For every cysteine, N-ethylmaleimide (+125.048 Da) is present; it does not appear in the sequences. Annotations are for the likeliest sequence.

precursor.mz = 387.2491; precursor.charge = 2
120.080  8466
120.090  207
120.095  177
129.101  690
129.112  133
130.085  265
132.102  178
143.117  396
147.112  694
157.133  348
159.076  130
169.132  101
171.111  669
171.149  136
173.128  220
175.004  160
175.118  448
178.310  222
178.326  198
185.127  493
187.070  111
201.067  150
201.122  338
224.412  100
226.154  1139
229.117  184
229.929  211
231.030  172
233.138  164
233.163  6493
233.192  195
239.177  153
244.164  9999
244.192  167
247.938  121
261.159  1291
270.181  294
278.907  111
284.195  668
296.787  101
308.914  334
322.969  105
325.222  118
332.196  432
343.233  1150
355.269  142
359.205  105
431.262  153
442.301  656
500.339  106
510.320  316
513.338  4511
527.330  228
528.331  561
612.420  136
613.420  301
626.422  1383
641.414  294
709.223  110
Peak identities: y2 244.16, immonium F 120.08, a2 233.16, y5 513.34, y6 626.42, b2 261.16, y3 343.23, y2-18 226.15, y1 147.11, y1-18 129.10, AV internal 171.11, LAV internal 284.20, y4 442.30, LA internal 185.13, b3 332.20, AV-28 internal 143.12, LA-28 internal 157.13, AVV internal 270.18, y1-17 130.09, b4 431.26, y3-18 325.22
Best candidate: FLAVVPK (confidence 99%)
Modified residues: none
Mass error: -1.4 ppm
Backbone bonds with an ion: 6 of 6
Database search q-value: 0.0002
Neutral mass: 772.484 Da

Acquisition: Species in the dataset: Yarrowia lipolytica and Rhodotorula toruloides. Sample conditions: strain: IFO0880; material: cells; method: label-free data-dependent acquisition, Orbitrap Fusion Lumos. The peptides come from proteins digested with trypsin. Fragmentation method: HCD.